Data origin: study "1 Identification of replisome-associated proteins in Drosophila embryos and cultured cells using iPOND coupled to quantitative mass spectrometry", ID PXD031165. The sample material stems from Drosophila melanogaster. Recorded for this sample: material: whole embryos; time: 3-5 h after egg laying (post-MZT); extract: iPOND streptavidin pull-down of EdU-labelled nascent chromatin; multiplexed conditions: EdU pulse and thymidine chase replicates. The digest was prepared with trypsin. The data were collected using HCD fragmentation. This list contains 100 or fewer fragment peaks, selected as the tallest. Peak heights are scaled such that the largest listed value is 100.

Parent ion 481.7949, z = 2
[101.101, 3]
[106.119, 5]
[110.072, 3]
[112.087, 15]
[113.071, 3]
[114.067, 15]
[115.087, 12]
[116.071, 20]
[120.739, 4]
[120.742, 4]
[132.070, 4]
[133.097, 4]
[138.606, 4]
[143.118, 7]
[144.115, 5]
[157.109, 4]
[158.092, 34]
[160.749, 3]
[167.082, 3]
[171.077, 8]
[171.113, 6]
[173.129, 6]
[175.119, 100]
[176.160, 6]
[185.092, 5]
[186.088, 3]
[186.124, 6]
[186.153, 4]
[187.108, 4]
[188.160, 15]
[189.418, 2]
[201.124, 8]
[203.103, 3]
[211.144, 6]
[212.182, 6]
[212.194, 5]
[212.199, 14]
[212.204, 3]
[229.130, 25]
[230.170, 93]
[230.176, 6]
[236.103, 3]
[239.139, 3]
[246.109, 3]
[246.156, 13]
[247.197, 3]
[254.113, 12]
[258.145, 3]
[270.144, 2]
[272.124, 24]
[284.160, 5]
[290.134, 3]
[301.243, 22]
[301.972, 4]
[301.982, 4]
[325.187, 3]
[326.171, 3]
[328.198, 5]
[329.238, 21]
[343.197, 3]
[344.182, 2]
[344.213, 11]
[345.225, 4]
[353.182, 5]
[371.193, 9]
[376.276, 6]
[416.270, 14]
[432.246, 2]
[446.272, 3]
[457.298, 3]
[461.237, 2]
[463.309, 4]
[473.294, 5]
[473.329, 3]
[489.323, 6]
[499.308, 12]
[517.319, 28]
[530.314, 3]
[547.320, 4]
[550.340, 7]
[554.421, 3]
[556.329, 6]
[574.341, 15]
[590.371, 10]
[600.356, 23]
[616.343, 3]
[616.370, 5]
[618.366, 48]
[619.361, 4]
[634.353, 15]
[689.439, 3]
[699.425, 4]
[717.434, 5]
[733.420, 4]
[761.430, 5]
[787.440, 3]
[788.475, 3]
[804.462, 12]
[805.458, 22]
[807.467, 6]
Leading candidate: [+229.1629]-VSTTVAR
Estimated confidence: 0.99
Chemical formula: C38[13C]4H76N11[15N]O13
Calculated monoisotopic mass: 961.5759 Da
Precursor mass error: -0.7 ppm
Share of listed intensity explained: 61%
Observed mass: 961.575 Da
Stretches of unproven order: none
Annotation: 112.087 = immonium R-17 | 143.118 = int. VA-28 | 157.109 = y1-18 | 158.092 = y1-17 | 171.113 = int. VA | 173.129 = int. TV-28 | 175.119 = y1 | 185.092 = int. TT-18 | 201.124 = int. TV | 203.103 = int. TT | 229.130 = y2-17 | 230.170 = intact tag | 246.156 = y2 | 272.124 = int. STT-18 | 290.134 = int. STT | 301.243 = a1 | 328.198 = y3-17 | 329.238 = b1 | 345.225 = y3 | 416.270 = b2 | 446.272 = y4 | 489.323 = a3 | 499.308 = b3-18 | 517.319 = b3 | 547.320 = y5 | 590.371 = a4 | 600.356 = b4-18 | 616.343 = y6-18 | 618.366 = b4 | 634.353 = y6 | 689.439 = a5 | 699.425 = b5-18 | 717.434 = b5 | 788.475 = b6